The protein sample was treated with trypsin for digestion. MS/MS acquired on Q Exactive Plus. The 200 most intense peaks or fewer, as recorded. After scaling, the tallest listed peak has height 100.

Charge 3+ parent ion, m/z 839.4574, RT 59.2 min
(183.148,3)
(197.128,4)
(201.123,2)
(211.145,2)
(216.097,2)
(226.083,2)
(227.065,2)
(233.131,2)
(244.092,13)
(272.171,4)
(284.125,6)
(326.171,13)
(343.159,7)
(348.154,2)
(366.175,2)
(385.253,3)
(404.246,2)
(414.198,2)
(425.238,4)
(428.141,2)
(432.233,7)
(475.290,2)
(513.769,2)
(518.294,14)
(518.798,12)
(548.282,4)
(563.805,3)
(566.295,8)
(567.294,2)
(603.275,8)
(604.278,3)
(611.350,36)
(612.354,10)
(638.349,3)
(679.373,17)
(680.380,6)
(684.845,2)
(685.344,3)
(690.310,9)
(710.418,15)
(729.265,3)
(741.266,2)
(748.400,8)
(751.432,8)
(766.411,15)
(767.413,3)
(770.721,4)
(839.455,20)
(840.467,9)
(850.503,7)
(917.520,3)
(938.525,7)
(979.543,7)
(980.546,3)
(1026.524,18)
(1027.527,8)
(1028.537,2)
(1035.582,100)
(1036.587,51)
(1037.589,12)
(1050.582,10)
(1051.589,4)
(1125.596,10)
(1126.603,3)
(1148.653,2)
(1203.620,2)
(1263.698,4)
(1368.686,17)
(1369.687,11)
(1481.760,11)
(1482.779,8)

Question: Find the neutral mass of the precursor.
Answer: Mass (neutral) 2515.350 Da, computed as (m/z − 1.00728) × 3.

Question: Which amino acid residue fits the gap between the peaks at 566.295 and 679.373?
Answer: They sit 113.078 apart, and that matches leucine or isoleucine (L/I) (residue mass 113.084).

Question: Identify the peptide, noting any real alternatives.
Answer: DLHSLISPYVQDIPVEVPELPR
P(correct): 90%

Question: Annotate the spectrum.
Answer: 183.148: IP-CO internal, 197.128: PV internal, 201.123: a2, 211.145: IP internal, 216.097: QD-CO internal, 244.092: QD internal, 272.171: y2, 326.171: DIP internal, 343.159: VQD internal, 348.154: SPY internal, 366.175: b3, 385.253: y3, 425.238: DIPV internal, 432.233: b8++, 513.769: b9++, 518.294: y9++, 518.798: y9++ 13C, 548.282: b5-H2O, 566.295: b5, 567.294: b5 13C, 603.275: PYVQD internal, 604.278: PYVQD internal 13C, 611.350: y5, 612.354: y5 13C, 679.373: b6, 680.380: b6 13C, 684.845: b12++, 685.344: b12++ 13C, 710.418: y6, 748.400: b7-H2O, 766.411: b7, 767.413: b7 13C, 839.455: precursor+++, 938.525: y8, 1026.524: b9, 1027.527: b9 13C, 1028.537: b9 13C2, 1035.582: y9, 1036.587: y9 13C, 1037.589: y9 13C2, 1125.596: b10, 1126.603: b10 13C, 1148.653: y10, 1263.698: y11, 1368.686: b12, 1369.687: b12 13C, 1481.760: b13

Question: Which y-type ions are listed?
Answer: y2, y3, y5, y6, y8, y9, y10 and y11.

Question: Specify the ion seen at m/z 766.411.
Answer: Ion: b7. m/z: 766.411. Corresponds to the first 7 residues (DLHSLIS), charge 1+.

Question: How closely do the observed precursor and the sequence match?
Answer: A theoretical m/z of 839.4514 puts the error at +7.2 ppm.